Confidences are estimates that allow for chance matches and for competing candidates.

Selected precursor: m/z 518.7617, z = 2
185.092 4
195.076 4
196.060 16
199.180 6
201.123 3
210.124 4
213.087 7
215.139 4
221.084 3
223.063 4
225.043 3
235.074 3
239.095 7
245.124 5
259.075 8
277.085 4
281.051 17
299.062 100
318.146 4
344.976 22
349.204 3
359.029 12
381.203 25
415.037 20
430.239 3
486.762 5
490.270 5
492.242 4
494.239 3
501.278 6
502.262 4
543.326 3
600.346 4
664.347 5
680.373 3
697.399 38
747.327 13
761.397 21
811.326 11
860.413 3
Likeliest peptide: M[Oxidation]SALQPVM[Oxidation]K
Match probability: 0.90
Modifications: oxidation on M1 and oxidation on M8
Formula: C43H77N11O14S2
Share of listed intensity explained: 3%
Source protein: Membrane protein insertase YidC (yidC, Q8KGG2)
Residues: 396-404
Species: Chlorobaculum tepidum
Observed mass: 1035.509 Da
Order not shown by the fragments: M1-S2, A3-Q5, P6-K9
Fragment ions:
235.074: b2
486.762: p-CH4SO++
490.270: y4

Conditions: The sample was sourced from Chlorobaculum tepidum TLS. Sample details: material: whole cell lysate; time: 40 hours post incubation. Enzyme: trypsin. Fragmentation by HCD.